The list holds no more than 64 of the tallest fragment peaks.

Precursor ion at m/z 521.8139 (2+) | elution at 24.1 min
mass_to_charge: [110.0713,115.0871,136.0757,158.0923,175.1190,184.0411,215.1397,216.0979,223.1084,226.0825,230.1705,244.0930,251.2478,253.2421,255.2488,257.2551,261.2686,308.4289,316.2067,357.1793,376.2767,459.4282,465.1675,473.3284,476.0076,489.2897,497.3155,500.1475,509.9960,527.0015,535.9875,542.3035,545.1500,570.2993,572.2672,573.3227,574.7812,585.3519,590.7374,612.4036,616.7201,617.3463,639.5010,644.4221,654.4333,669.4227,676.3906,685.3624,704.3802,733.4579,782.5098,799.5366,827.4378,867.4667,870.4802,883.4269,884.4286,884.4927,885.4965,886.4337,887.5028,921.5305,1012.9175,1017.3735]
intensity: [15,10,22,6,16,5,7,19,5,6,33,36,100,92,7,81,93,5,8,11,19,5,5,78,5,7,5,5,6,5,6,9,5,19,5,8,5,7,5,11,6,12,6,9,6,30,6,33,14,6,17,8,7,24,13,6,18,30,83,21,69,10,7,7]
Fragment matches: 376.2767: y1 +K[TMT6plex], 473.3284: y2 +P, 799.5366: y5 +LGR, 244.0930: b2 +NE, 357.1793: b3 +L, 570.2993: b5 +GR, 612.4036: y3-NH3, 669.4227: y4-NH3, 782.5098: y5-NH3, 226.0825: b2-H2O, 216.0979: a2, 542.3035: a5, 230.1705: intact tag
Proposed sequence: NELGRPK[TMT6plex] (prob. 0.90)
Molecular formula: C42[13C]4H80N13[15N]O13
Theoretical neutral mass: 1041.6134 Da
Precursor error: -0.1 ppm
Explained intensity: 24%
Cleavages seen: 4 of 6
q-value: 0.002
Taxon: Mytilus galloprovincialis
Observed mass: 1041.613 Da
Residues whose order the peaks leave open: N1-E2, G4-R5

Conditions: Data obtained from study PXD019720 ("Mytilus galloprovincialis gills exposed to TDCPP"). Origin (species): Mytilus galloprovincialis. Sample conditions: run type: fraction series; material: gills; mixed conditions: control, solvent control (acetone) and TDCPP 10 µg/L at 7 and 28 days; extract: high pH reversed-phase peptide fraction; fraction: fraction 2. Digestion enzyme: trypsin. The mass spectrometer used for acquisition was LTQ Orbitrap Elite.